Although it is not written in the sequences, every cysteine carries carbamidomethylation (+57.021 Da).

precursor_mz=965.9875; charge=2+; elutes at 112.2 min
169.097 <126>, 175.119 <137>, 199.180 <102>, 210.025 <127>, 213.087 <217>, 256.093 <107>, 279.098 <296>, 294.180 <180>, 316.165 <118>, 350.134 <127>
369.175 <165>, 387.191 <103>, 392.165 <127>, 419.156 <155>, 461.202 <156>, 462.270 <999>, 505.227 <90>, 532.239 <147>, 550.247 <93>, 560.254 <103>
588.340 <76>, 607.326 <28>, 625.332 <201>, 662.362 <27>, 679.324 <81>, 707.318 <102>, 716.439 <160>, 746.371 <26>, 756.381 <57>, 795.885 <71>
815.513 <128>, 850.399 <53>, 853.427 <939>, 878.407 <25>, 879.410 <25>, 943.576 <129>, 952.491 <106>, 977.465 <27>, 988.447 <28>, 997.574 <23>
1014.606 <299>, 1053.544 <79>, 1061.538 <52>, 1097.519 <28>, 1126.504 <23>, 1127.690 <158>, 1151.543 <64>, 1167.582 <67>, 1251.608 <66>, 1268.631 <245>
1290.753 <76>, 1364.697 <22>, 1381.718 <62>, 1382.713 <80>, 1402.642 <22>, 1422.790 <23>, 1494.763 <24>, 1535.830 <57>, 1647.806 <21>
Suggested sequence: YDASLITNTVPMYPAFK - 99%
Chemical formula: C90H135N19O26S; Calculated monoisotopic mass: 1929.9546 Da; Mass error: +3.0 ppm; Backbone bonds with an ion: 12 of 16; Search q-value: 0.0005; Observed mass: 1929.960 Da
Assigned peaks: 294.180 y2, 462.270 y4, 625.332 y5, 756.381 y6, 853.427 y7, 952.491 y8, 1053.544 y9, 1167.582 y10, 1268.631 y11, 1381.718 y12, 279.098 b2, 350.134 b3, 550.247 b5, 1251.608 y11-NH3, 1364.697 y12-NH3, 419.156 b4-H2O, 532.239 b5-H2O, 746.371 b7-H2O, 169.097 internal-PA, 316.165 internal-PAF, 392.165 internal-PMY, 560.254 internal-PMYPA, 707.318 internal-PMYPAF, 1382.713 y12 13C

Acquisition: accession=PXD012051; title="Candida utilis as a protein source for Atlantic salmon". The sample was sourced from Salmo salar. Plasma diluted to 40 µg protein, in-solution trypsin digestion, ZipTip C18 cleanup; nanoLC on 50 cm Acclaim PepMap C18 coupled to Q Exactive, DDA top-10 HCD, label-free MS1 quantification with MaxQuant. Sample details: material: blood plasma. Enzyme used for proteolysis: trypsin. The measurements were made on Q Exactive.